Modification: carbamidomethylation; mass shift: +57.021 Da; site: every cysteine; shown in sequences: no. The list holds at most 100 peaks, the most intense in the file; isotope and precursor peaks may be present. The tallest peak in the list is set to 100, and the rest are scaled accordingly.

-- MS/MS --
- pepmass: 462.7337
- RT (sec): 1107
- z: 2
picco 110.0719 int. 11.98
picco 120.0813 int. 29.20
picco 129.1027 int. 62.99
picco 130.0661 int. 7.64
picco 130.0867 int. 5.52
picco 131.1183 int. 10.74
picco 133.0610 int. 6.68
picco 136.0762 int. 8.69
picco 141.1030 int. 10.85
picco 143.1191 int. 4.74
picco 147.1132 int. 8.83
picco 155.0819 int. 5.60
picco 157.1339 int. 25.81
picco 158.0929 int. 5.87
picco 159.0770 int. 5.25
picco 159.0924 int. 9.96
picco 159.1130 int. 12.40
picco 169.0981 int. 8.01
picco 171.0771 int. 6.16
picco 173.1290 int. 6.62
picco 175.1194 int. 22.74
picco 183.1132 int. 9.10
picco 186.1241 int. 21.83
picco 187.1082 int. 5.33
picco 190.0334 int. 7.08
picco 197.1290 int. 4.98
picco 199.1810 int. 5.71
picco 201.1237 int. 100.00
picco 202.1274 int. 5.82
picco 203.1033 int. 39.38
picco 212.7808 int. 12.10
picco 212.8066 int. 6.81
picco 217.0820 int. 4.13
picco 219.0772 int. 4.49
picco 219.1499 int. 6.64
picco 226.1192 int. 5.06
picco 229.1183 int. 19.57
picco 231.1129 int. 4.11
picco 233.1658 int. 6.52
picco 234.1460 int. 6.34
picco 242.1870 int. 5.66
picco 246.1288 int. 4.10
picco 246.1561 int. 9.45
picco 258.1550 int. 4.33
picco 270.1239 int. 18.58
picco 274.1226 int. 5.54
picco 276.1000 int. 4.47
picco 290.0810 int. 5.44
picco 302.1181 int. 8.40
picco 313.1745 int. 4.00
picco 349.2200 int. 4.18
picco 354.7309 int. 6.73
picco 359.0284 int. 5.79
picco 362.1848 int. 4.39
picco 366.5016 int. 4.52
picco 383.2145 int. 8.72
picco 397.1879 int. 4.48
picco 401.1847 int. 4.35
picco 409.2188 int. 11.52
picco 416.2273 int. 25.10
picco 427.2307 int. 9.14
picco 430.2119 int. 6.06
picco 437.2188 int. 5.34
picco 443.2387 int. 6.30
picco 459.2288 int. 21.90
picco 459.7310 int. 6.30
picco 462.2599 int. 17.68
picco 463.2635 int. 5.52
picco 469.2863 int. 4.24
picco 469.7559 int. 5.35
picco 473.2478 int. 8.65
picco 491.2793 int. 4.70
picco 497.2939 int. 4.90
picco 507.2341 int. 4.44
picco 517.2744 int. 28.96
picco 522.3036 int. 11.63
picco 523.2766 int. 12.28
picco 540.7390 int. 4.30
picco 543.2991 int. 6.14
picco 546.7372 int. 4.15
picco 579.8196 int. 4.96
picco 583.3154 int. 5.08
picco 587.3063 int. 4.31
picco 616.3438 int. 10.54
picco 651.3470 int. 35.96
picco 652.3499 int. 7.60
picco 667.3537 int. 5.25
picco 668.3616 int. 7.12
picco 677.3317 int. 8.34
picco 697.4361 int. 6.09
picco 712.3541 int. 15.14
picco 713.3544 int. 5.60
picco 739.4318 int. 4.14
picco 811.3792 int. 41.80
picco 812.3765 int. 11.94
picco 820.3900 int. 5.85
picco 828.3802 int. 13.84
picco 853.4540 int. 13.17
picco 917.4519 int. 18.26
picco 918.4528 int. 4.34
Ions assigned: 136.0762 -> imm Y, 158.0929 -> y1-NH3+, 175.1194 -> y1+, 246.1288 -> a2+, 246.1561 -> y2+, 274.1226 -> b2+, 397.1879 -> y6-H2O++, 409.2188 -> y3+, 522.3036 -> y4+, 651.3470 -> y5+, 652.3499 -> y5+ M+1, 811.3792 -> y6+, 812.3765 -> y6+ M+1
Shortlist:
1) ICEIYAR (99%)
Formula: C40H65N11O12S
Backbone bonds with an ion: 6 of 6
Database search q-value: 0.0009
Species: Danio rerio
Measured neutral mass: 923.453 Da

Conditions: The sample was prepared from Danio rerio. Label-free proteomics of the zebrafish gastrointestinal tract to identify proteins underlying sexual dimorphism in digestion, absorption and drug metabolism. Sample details: material: gastrointestinal tract. Protein cleavage by trypsin. Spectra from Q Exactive HF, fragmentation method HCD.